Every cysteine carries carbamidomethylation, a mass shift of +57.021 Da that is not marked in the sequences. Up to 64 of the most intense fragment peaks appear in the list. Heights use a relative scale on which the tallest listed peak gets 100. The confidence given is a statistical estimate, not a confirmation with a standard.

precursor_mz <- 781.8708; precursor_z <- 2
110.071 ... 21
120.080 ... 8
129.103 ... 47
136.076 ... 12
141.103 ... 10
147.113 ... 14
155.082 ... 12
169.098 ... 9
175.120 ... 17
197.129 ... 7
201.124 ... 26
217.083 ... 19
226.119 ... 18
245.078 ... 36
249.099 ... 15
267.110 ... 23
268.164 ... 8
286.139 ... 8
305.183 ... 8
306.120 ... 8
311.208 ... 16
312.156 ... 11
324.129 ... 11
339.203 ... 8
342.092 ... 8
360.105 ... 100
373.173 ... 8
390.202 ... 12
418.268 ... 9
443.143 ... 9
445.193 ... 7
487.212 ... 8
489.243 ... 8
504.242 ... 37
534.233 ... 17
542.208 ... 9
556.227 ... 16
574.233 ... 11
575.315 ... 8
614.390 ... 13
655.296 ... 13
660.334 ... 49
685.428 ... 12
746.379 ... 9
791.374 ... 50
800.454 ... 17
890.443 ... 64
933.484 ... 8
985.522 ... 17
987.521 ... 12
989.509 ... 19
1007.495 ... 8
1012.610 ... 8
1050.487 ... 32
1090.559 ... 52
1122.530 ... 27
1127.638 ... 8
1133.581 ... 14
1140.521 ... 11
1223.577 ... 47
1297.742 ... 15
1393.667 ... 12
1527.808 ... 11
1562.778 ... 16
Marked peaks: 147.113 [y1], 390.202 [y3], 504.242 [y4], 660.334 [y6], 791.374 [y7], 890.443 [y8], 989.509 [y9], 1090.559 [y10], 245.078 [b2], 360.105 [b3], 574.233 [b5], 129.103 [y1-H2O], 373.173 [y3-NH3], 487.212 [y4-NH3], 342.092 [b3-H2O], 556.227 [b5-H2O], 655.296 [b6-H2O], 217.083 [a2], 201.124 [TV internal]
First choice: DEDITVVMGVNQDK
Assignment confidence: 99%
PTMs: none
Theoretical neutral mass: 1561.7294 Da
Precursor mass error: -1.5 ppm
Matched intensity: 50%
Bond coverage: 10 of 13
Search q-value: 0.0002
Protein's organism: Streptomyces rimosus
Neutral mass: 1561.727 Da
Order not fixed by the main ion series: D1-E2, G9-V10, Q12-D13

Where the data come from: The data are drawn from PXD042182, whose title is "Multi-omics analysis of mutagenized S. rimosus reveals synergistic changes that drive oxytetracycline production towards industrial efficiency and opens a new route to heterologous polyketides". The sample comes from Streptomyces rimosus subsp. rimosus. Recorded for this sample: material: cells. enzyme=trypsin. Spectra were acquired on Q Exactive HF. The peak lists were processed by MaxQuant, which moves fragments of known charge to their 1+ m/z.